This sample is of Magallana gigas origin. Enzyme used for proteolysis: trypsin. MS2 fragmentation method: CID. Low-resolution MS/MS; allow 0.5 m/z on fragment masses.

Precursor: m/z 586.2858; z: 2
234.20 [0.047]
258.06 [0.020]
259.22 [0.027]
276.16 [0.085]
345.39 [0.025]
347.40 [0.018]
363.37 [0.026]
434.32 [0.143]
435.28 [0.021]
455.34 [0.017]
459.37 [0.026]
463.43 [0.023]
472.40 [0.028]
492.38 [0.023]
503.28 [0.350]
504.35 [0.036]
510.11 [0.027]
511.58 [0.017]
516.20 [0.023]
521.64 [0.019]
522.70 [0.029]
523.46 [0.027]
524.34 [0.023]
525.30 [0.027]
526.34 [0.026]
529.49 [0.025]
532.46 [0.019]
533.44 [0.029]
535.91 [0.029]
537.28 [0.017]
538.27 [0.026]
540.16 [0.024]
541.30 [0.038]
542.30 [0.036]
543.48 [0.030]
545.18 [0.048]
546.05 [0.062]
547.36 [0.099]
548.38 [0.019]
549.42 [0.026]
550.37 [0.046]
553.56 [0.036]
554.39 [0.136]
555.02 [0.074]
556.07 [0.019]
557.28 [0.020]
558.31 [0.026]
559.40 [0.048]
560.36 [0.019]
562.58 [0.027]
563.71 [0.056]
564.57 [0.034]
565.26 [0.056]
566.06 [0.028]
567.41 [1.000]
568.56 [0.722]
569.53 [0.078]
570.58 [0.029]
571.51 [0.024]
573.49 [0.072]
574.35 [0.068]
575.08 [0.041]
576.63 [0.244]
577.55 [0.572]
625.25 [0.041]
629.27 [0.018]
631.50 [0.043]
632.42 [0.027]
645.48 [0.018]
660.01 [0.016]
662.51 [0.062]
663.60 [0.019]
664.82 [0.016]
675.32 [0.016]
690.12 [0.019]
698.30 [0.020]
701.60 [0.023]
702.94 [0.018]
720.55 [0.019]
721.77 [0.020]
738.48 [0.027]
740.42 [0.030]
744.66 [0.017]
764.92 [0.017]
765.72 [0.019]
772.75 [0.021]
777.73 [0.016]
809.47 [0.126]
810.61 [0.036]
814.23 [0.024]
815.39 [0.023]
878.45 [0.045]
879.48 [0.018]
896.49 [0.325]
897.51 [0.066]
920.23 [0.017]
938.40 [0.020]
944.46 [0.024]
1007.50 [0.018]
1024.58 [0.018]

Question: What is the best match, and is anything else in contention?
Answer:
1. M(ox)QSFDISISK 99%

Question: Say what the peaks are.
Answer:
234.20 y2
276.16 b2
434.32 y4
435.28 y4 iso1
547.36 y5
548.38 y5 iso1
577.55 parent-H2O^2
625.25 b5
662.51 y6
663.60 y6 iso1
738.48 b6
809.47 y7
810.61 y7 iso1
896.49 y8
897.51 y8 iso1

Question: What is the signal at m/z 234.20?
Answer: Assignment for m/z 234.20: y2, i.e. the last 2 residues (SK), charge 1+.